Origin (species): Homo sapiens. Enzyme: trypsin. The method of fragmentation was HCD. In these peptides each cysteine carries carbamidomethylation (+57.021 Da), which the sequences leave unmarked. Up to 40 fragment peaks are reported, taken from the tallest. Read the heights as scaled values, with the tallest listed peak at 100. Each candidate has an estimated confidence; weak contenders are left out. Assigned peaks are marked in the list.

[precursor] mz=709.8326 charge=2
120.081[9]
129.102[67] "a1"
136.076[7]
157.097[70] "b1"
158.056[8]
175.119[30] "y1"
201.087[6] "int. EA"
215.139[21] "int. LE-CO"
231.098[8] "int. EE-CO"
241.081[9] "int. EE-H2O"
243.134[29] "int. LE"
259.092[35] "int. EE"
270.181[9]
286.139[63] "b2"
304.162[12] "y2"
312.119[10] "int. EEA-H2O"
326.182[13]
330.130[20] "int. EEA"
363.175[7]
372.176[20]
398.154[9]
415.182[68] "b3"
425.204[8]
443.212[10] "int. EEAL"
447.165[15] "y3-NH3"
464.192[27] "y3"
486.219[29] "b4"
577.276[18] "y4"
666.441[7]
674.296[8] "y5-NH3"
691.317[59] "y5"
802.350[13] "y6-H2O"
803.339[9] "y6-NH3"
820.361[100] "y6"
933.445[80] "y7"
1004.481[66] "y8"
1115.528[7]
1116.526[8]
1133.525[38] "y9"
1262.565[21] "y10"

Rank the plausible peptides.
- [Carbamyl]-LEEALENLCER (very high)

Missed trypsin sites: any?
None.

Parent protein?
Protein canopy homolog 4 (CNPY4, Q8N129), residues 86 to 96.

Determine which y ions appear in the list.
y1, y2, y3, y4, y5, y6, y7, y8, y9 and y10.